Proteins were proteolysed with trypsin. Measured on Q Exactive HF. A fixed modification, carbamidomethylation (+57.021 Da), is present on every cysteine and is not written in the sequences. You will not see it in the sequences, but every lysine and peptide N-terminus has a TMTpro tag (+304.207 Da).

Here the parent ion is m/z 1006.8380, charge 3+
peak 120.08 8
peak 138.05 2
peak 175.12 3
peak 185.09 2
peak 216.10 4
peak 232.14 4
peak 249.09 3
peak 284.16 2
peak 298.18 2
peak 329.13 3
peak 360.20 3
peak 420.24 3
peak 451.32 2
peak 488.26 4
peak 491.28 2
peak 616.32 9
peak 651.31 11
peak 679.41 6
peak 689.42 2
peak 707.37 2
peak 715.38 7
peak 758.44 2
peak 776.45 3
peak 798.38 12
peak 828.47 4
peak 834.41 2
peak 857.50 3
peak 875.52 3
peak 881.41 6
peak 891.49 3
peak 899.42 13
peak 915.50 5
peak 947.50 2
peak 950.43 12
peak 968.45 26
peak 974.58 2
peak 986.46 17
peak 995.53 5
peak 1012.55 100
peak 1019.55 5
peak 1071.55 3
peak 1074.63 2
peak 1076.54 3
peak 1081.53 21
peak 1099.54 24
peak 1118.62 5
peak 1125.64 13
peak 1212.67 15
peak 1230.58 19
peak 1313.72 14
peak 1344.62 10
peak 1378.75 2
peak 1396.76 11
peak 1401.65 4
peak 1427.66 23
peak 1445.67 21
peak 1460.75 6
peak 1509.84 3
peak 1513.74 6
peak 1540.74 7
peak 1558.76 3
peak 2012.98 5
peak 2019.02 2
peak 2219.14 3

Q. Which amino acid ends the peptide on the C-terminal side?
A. The residue is arginine (R).

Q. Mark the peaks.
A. 175.12 is y1 +R, 232.14 is y2 +G, 360.20 is y3 +Q, 488.26 is y4 +Q, 616.32 is y5 +Q, 715.38 is y6 +V, 828.47 is y7 +L, 915.50 is y8 +S, 1012.55 is y9 +P, 1125.64 is y10 +L, 1212.67 is y11 +S, 1313.72 is y12 +T, 1460.75 is y13 +M(+15.99), 420.24 is b1 +D, 491.28 is b2 +A, 651.31 is b3 +C, 798.38 is b4 +F, 899.42 is b5 +T, 986.46 is b6 +S, 1099.54 is b7 +L, 1230.58 is b8 +M, 1344.62 is b9 +N, 1445.67 is b10 +T, 1558.76 is b11 +L, 995.53 is y9-NH3, 1396.76 is y13-CH4SO, 1509.84 is y14-CH4SO, 881.41 is b5-H2O, 968.45 is b6-H2O, 1081.53 is b7-H2O, 1427.66 is b10-H2O, 1540.74 is b11-H2O, 1071.55 is a7, 185.09 is int PS, 216.10 is int NT, 249.09 is int M(+15.99)T, 298.18 is int SLP, 120.08 is imm(F)

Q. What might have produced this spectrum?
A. DACFTSLMNTLM(+15.99)TSLPSLVQQQGR
Reliability: near certain

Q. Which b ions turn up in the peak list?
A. b1, b2, b3, b4, b5, b6, b7, b8, b9, b10 and b11.